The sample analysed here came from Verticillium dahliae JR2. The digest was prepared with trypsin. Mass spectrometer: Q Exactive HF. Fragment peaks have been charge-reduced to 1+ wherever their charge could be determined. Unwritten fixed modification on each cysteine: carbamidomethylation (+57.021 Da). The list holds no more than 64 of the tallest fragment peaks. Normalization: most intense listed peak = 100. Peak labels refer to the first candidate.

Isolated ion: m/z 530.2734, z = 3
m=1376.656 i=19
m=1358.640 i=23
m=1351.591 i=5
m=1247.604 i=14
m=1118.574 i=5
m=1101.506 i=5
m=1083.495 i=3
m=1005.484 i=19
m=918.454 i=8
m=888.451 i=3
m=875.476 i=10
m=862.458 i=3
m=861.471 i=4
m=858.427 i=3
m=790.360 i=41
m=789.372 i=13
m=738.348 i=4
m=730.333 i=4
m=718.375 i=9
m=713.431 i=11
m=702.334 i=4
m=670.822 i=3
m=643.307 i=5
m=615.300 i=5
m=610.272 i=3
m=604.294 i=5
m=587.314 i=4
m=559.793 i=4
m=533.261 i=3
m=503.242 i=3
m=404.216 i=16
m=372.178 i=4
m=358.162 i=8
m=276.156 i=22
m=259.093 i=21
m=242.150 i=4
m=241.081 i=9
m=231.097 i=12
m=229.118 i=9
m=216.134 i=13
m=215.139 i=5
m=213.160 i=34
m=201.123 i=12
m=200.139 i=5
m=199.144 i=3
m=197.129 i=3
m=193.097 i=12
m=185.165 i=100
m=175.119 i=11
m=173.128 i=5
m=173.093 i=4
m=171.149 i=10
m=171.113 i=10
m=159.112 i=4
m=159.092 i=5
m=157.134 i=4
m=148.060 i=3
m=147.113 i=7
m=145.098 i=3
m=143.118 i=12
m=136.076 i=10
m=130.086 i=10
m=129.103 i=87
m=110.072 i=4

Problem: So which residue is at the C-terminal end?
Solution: It is glutamate (E).

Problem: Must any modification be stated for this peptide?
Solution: No modification to report.

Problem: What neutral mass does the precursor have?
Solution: The neutral mass is 1587.798 Da, from (m/z − 1.00728) × 3.

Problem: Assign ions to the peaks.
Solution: a2 185.165, y8 790.360, b2 213.160, y13-H2O 1358.640, y2 276.156, int(EE) 259.093, y10 1005.484, y13 1376.656, y4 404.216, y12 1247.604, int(SK) 216.134, int(LS) 201.123, int(EE-CO) 231.097, int(EE-H2O) 241.081, int(VE) 229.118, y7-H2O(2+) 358.162, y9 918.454, int(LS-CO) 173.128, y6 604.294, y12-H2O(2+) 615.300, y11 1118.574, int(AK) 200.139, y11(2+) 559.793, int(EEL) 372.178, y5 533.261, y1 148.060, y10(2+) 503.242

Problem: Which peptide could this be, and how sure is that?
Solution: LVEELSKGEAEGAKE (very high, 99%)

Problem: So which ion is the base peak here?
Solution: For m/z 185.165, the assignment is a2: the first 2 residues (LV), charge 1+, minus CO.

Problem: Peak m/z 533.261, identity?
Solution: m/z 533.261, ion y5, the last 5 residues (EGAKE), charge 1+.

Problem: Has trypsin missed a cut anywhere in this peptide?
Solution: 2, C-terminal to K7 and K14.

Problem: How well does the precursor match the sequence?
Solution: Theoretical m/z = 530.2737, thus error = -0.5 ppm.